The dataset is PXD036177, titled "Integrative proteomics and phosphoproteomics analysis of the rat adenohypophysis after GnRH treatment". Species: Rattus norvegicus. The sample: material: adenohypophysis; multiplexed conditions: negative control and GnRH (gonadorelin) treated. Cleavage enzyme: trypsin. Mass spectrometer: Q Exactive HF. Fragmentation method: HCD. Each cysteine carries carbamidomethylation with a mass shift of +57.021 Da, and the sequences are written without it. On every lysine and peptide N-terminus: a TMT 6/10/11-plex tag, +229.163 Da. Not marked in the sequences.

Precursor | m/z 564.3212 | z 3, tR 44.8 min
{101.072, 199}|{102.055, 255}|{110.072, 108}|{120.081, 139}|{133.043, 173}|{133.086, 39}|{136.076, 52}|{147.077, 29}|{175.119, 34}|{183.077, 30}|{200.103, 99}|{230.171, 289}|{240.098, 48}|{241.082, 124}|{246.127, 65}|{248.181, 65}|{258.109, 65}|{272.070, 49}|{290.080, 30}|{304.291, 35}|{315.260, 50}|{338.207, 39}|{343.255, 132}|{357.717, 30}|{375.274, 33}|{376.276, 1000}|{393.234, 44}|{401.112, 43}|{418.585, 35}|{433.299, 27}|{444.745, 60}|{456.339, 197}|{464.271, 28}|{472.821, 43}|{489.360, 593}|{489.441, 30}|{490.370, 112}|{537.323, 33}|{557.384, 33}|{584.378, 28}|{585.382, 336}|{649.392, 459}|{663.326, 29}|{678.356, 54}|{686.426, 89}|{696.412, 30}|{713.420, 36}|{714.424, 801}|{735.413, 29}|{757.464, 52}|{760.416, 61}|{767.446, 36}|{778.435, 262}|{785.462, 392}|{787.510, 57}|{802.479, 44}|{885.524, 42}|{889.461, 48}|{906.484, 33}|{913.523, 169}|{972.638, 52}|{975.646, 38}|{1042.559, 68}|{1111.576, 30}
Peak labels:
immonium Q	101.07
immonium E	102.06
immonium C(cam)	133.04
int. AQ	200.10
intact tag	230.17
int. QE-H2O	240.10
int. QE	258.11
int. EC-H2O	272.07
int. EC	290.08
a1	315.26
b1	343.26
y1	376.28
y5-H2O²⁺	444.75
b2	456.34
y2	489.36
a3	557.38
b3	585.38
y3	649.39
a4	686.43
b4-H2O	696.41
b4	714.42
a5	757.46
b5-H2O	767.45
y4	778.44
b5	785.46
a6	885.52
y5-NH3	889.46
b6	913.52
b7	1042.56
Assignment: LLEEAQECLK
Confidence: 99%
PTMs: only the fixed ones; Calculated monoisotopic mass: 1689.9377 Da; Precursor error: +2.4 ppm; Matched intensity: 78%; Cleavages seen: 9 of 9; From protein: Centromere/kinetochore protein zw10 homolog (Zw10, Q4V8C2); Precursor neutral mass: 1689.942 Da; Order not fixed by the main ion series: none